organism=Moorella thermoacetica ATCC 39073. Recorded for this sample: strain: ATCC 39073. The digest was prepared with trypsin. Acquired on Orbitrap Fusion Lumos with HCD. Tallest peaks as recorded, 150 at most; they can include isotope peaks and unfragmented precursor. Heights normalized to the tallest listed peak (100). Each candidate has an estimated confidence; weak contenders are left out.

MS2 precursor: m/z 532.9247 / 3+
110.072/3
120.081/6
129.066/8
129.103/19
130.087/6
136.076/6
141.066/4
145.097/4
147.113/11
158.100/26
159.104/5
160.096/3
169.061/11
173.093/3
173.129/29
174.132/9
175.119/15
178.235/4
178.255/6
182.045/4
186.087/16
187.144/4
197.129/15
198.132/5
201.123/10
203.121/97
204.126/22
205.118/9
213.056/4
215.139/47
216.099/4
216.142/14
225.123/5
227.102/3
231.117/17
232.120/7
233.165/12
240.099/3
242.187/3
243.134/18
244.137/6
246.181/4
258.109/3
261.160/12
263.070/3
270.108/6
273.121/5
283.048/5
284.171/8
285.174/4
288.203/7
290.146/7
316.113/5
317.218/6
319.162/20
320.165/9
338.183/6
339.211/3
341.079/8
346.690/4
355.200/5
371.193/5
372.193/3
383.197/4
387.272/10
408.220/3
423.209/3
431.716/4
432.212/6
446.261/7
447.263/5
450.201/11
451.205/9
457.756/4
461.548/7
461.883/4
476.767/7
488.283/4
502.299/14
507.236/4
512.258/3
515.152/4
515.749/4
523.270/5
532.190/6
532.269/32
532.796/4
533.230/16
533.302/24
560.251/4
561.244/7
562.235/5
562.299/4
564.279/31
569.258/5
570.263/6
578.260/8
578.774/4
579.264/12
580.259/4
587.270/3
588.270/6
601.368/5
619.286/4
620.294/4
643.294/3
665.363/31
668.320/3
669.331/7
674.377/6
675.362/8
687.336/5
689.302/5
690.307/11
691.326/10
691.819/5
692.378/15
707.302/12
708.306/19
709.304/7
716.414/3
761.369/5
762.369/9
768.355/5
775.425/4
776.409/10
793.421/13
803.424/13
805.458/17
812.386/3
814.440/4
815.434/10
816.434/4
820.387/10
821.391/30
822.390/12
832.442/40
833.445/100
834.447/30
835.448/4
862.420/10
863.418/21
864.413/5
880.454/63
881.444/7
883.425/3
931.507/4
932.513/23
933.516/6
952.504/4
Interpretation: LTPEMAAAHYAEHR
ID confidence: low
Neutral mass: 1595.752 Da
Peak assignments:
* 175.119 = y1
* 512.258 = y4
* 812.386 = y6
* 883.425 = y7
* 691.819 = y12++
* 461.548 = y12+++
* 215.139 = b2
* 578.774 = b11++
* 643.294 = b12++
* 423.209 = y3-H2O
* 570.263 = y10-NH3++
* 197.129 = b2-H2O
* 187.144 = a2
* 110.072 = imm. H
* 136.076 = imm. Y
* 198.132 = b2-H2O isotope
* 216.142 = b2 isotope
* 461.883 = y12+++ isotope
Apparently also in the isolation window: GQSQYDVLR, charge 2, m/z 533.27; its peaks: b2 186.087, b3 273.121, y2 288.203, y3 387.272, y4 502.299, y5 665.363, y6 793.421, y7 880.454